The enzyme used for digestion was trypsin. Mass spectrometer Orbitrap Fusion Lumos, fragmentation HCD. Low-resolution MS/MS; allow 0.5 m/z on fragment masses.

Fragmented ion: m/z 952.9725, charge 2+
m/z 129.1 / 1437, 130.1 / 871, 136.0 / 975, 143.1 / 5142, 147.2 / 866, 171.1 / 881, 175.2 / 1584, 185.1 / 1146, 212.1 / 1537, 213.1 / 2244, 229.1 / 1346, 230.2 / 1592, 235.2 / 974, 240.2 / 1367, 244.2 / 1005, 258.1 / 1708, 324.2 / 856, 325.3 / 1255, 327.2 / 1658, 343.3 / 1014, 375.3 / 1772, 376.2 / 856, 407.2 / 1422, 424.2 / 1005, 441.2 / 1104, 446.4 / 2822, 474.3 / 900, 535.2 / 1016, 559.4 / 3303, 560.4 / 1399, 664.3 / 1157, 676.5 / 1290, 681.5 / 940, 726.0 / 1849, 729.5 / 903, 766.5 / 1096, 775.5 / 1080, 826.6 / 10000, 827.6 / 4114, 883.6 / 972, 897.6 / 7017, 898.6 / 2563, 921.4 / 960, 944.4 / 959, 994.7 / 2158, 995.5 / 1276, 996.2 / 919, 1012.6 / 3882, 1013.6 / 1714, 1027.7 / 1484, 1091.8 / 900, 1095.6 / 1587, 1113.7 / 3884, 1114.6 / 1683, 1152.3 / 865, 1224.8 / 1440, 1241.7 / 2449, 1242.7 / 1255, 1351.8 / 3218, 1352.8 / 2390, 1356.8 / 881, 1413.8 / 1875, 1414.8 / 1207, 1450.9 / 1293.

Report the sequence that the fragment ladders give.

For precursor m/z 952.9725 and charge 2+: neutral mass 1903.930 Da.

y series (read from the C-terminus; start 19.018, water plus a proton):
y1 175.2: +156.2 = R
y3 375.3: +200.1 = a gap consistent with A + E, or L/I + S, or T + V
y4 446.4: +71.1 = A
y5 559.4: +113.0 = L/I
y7 729.5: +170.1 = a gap consistent with A + V, or G + L/I
y8 826.6: +97.1 = P
y9 897.6: +71.0 = A
y10 1012.6: +115.0 = D
y11 1113.7: +101.1 = T
y12 1241.7: +128.0 = K/Q
y13 1356.8: +115.1 = D
y14 1413.8: +57.0 = G
Remaining mass between the last y ion and MH+: 491.1 = an unread stretch

Starting from a proton (1.007), the b series reads from the N-terminus:
b1 171.1: +170.1 = L/I with the terminal +57.02
b2 258.1: +87.0 = S
b(n) 664.3: +406.2 = an unread stretch

From b 258.1, y 1413.8 and the neutral mass: 234.0 = a gap consistent with A + Y, or F + S, or H + P, or M(+15.99) + S

Combined: [+57.0215]-LS<gap 234.0>GD(K/Q)TDAP<gap 170.1>LA<gap 200.1>R. These steps give only the mass of each gap. L is written for L/I.

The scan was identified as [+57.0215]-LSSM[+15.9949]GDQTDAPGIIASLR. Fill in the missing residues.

Gap 234.0 -> SM[+15.9949] (234.067)
Gap 170.1 -> GI (170.106)
Gap 200.1 -> SL (200.116)
The peptide's calculated mass is 1903.931 Da.

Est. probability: 85%
Peak identities:
ion	m/z
y1	175.2
y3	375.3
y4	446.4
y5	559.4
y7	729.5
y8	826.6
y9	897.6
y10	1012.6
y11	1113.7
y12	1241.7
y13	1356.8
y14	1413.8
b1	171.1
b2	258.1
b6	664.3
y12-NH3	1224.8
b2-H2O	240.2
b3-H2O	327.2
b4-H2O	474.3
a1	143.1
a2	230.2
y5 M+1	560.4
y8 M+1	827.6
y9 M+1	898.6
y10 M+1	1013.6
y11 M+1	1114.6
y12 M+1	1242.7
y14 M+1	1414.8